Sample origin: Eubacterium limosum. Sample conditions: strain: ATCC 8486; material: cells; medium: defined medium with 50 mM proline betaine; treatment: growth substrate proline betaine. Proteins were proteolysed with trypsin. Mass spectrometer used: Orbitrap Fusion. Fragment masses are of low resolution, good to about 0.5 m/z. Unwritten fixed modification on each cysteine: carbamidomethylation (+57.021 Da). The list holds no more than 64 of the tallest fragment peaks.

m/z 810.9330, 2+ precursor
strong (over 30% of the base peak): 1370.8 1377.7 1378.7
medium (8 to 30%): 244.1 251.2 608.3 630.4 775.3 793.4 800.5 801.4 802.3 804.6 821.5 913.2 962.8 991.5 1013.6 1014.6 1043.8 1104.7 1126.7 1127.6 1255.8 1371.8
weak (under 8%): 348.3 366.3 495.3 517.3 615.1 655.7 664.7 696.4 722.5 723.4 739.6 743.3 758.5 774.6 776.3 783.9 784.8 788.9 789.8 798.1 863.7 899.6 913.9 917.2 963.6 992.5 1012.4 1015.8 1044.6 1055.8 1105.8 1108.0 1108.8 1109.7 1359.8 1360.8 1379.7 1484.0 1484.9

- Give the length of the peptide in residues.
  Residue count: 15.

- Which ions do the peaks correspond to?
  244.1  y2
251.2  b2
348.3  b3-H2O
366.3  b3
495.3  b4
517.3  y5
608.3  b5
630.4  y6
722.5  b6
800.5  y8
801.4  y8 13C
802.3  precursor-H2O²⁺
804.6  b7-NH3
821.5  b7
899.6  y9
991.5  b9
1013.6  y10
1014.6  y10 13C
1104.7  b10
1105.8  b10 13C
1108.8  y11-H2O
1126.7  y11
1127.6  y11 13C
1255.8  y12
1359.8  b13-H2O
1370.8  y13
1371.8  y13 13C
1377.7  b13
1378.7  b13 13C
1484.0  y14
1484.9  y14 13C

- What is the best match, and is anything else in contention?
  HLDEINVGILGTDPK (prob. 99%)

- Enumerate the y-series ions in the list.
  y2, y5, y6, y8, y9, y10, y11, y12, y13 and y14.

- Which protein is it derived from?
  Carbamoyl phosphate synthase large chain (carB, A0ABT5UR16), residues 648 to 662.

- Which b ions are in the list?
  b2, b3, b4, b5, b6, b7, b9, b10 and b13.